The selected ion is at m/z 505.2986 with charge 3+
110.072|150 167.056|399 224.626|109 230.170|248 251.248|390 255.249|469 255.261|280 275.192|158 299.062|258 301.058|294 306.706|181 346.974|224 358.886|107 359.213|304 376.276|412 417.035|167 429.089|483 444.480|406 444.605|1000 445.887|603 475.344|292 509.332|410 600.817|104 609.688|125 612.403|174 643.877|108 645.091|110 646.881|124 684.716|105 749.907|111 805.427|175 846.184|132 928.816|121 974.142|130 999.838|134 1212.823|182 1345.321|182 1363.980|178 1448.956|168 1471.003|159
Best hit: (+229.16)-EFPTTPHVK(+229.16)
Assignment confidence: firm
Molecular formula: C65[13C]8H114N14[15N]2O18 | Theoretical neutral mass: 1512.8706 Da | Intensity explained: 20% | Bonds covered: 5 of 8 | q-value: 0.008 | Precursor neutral mass: 1512.874 Da
Marked peaks: immonium H = 110.072, intact tag = 230.170, y3^2 = 306.706, b1 = 359.213, y1 = 376.276, y2 = 475.344, y3 = 612.403, b5 = 805.427

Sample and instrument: Taxon: Cyprinodon variegatus. The sample: run type: fraction series; material: liver; sex: male; TMT mix: 5 ethinyl estradiol 100 ng/L pools and 5 solvent control (DMSO) pools; time: 7 days exposure. Digest: trypsin. Spectrometer: LTQ Orbitrap Elite.